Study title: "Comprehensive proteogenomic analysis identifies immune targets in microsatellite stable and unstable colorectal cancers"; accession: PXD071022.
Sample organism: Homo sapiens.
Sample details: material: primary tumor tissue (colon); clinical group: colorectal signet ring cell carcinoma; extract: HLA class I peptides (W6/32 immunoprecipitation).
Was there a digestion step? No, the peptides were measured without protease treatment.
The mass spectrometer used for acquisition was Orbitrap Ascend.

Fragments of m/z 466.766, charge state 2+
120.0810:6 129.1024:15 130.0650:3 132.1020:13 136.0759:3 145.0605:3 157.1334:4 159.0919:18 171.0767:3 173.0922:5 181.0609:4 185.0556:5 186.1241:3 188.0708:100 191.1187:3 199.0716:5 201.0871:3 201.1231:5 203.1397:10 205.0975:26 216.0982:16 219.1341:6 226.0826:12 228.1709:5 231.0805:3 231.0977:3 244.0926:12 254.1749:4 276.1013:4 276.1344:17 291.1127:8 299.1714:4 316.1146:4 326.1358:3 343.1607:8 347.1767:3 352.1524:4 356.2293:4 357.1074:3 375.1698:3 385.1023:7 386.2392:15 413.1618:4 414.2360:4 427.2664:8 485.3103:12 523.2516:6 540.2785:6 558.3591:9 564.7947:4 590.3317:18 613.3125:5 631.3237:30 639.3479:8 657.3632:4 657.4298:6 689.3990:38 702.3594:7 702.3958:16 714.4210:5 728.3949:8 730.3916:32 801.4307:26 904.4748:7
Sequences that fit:
1. SGMVKQVAL, probability 0.99
Calculated mass: 931.5161 Da | Backbone bonds with an ion: 6 of 8 | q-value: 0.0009 | Protein match: Golgi-resident adenosine 3',5'-bisphosphate 3'-phosphatase (BPNT2, Q9NX62) | Precursor neutral mass: 931.517 Da
Fragment ions: y1 +L at 132.10, y2 +A at 203.14, y5 +KQV at 558.36, y6 +V at 657.43, b2 +SG at 145.06, b3 +M at 276.10, b4 +V at 375.17, b6 +KQ at 631.32, b7 +V at 730.39, b8 +A at 801.43, b6-H2O at 613.31, a4 at 347.18, a7 at 702.40, int QVA at 299.17, int VKQ at 356.23, int KQVA at 427.27